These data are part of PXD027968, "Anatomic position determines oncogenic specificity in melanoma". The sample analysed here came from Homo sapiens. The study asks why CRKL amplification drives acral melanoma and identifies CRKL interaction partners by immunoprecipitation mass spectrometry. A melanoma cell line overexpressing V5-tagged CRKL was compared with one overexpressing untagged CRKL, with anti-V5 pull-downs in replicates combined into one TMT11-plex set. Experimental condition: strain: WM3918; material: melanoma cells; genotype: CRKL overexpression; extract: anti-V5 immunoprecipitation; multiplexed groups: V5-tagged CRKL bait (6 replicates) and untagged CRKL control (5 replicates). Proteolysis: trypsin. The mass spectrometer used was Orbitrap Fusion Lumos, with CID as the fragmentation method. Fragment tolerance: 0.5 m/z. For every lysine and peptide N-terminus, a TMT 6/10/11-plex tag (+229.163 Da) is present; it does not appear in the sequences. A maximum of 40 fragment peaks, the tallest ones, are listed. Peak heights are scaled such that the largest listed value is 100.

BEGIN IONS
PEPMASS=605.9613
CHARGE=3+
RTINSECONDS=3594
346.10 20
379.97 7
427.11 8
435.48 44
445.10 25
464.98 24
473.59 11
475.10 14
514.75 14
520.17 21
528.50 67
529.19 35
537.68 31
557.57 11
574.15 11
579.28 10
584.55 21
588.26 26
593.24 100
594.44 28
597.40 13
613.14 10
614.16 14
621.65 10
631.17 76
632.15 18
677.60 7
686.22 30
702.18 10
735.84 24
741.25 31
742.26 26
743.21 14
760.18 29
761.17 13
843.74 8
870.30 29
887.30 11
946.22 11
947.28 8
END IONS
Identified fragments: 346.10: y3 | 427.11: y4-18 | 445.10: y4 | 473.59: y8^2 | 475.10: b2 | 528.50: b7^2 | 529.19: y9^2 | 557.57: y10^2 | 574.15: y5 | 588.26: b3 | 593.24: b8^2 | 614.16: y6-17 | 621.65: b9^2 | 631.17: y6 | 632.15: y6+i | 686.22: b10^2 | 702.18: b4 | 735.84: b11^2 | 741.25: b5-18 | 760.18: y7 | 761.17: y7+i | 870.30: b6 | 946.22: y8 | 947.28: y8+i
Assignment: MNINGQ(-nh3)WEGEVNGR
P(correct): 60%
Next best: MNIN(-nh3)GQWEGEVNGR, 15%
Same sequence; the site is what is uncertain.